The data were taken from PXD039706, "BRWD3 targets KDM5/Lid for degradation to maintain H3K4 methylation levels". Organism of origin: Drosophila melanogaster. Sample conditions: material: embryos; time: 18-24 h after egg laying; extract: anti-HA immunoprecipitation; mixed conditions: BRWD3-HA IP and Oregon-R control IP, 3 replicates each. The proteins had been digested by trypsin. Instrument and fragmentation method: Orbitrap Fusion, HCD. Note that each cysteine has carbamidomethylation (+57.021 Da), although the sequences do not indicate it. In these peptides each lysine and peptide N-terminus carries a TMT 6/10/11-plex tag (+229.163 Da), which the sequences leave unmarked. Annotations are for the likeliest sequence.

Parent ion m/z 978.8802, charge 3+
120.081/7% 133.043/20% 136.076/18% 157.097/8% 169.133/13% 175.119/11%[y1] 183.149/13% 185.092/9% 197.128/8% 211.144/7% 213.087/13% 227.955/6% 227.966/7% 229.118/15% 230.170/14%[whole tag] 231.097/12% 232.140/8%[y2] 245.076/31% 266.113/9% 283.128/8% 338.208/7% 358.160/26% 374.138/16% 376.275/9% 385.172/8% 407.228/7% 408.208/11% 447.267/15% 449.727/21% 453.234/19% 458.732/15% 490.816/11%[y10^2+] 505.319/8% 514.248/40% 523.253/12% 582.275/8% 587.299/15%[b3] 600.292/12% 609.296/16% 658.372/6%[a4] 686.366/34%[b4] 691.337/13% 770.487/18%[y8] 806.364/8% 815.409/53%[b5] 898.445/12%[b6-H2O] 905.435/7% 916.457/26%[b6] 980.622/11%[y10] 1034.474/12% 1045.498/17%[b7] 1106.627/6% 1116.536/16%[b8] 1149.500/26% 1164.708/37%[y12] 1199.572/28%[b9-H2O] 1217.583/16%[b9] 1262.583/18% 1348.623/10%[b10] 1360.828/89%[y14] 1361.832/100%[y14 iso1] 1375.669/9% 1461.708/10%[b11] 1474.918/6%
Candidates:
* QDNVETEATMLIPVPSPIGGVIVIGR (confidence 98%)
PTMs: only the fixed ones
Calculated mass: 2933.6099 Da
Error: +3.0 ppm
Matched intensity: 49%
Protein's organism: Drosophila melanogaster
Order not fixed by the main ion series: Q1-N3, P13-V14, P15-S16, P17-I18, G19-I24